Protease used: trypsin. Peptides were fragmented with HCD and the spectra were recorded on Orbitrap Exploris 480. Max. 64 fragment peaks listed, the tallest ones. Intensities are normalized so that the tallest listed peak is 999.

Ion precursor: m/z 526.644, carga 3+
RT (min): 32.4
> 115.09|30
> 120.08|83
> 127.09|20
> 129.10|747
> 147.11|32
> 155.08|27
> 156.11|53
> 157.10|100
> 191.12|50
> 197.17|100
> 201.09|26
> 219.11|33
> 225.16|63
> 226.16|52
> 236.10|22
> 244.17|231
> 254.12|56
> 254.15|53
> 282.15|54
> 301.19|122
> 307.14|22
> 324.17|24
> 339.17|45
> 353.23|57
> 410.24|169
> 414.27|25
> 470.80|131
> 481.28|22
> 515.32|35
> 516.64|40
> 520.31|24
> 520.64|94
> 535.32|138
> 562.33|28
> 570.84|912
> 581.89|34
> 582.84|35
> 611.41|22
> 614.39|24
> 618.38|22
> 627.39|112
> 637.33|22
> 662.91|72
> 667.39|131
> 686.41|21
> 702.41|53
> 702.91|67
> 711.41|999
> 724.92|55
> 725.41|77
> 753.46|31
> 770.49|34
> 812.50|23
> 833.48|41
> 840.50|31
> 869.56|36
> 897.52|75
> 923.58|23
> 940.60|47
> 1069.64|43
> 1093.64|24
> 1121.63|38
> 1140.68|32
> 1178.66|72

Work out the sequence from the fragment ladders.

For precursor m/z 526.644 and charge 3+: neutral mass 1576.910 Da.

y ladder (C-terminus first), start = water + proton (19.018):
y1 147.11: +128.09 = K
y2 244.17: +97.06 = P
y3 301.19: +57.02 = G
y4 414.27: +113.08 = L/I
y6 614.39: +200.12 = a mass that would fit L/I + S, or T + V
y7 770.49: +156.10 = R
y8 869.56: +99.07 = V
y9 940.60: +71.04 = A
y10 1069.64: +129.04 = E
y11 1140.68: +71.04 = A
Subtract the last y ion from the whole peptide (MH+): 437.24 = an unresolved gap

We read the b series from the N-terminus, starting from a proton (1.007):
b(n) 157.10: +156.09 = a mass that would fit R, or G + V
b(n) 254.12: +97.02 = N(-17.03)

Joining the ladders at b 254.12 and y 1140.68: 184.12 = a mass that would fit A + L/I

These steps get as far as [156.09]N(-17.03)[184.12]AEAVR[200.12]LGPK, leaving the gaps open. Mass does not tell L from I, so L stands for either.

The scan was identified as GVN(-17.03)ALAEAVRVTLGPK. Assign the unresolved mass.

156.09 = GV (calculated 156.090)
184.12 = AL (calculated 184.121)
200.12 = VT (calculated 200.116)
Whole peptide: calculated 1576.894 Da, measured 1576.910.

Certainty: fairly confident
Fragment annotation:
127.09  GP-CO internal
129.10  a2
147.11  y1
155.08  GP internal
157.10  b2
201.09  AE internal
226.16  y2-H2O
236.10  b3-H2O
244.17  y2
254.12  b3
282.15  N(-17.03)AL internal
301.19  y3
307.14  b4-H2O
414.27  y4
470.80  y9^2+
520.64  p-H2O^3+
535.32  y10^2+
562.33  y11-NH3^2+
570.84  y11^2+
614.39  y6
618.38  y12-H2O^2+
627.39  y12^2+
662.91  y13^2+
702.41  y14-H2O^2+
702.91  y14-NH3^2+
711.41  y14^2+
753.46  y7-NH3
770.49  y7
869.56  y8
923.58  y9-NH3
940.60  y9
1069.64  y10
1140.68  y11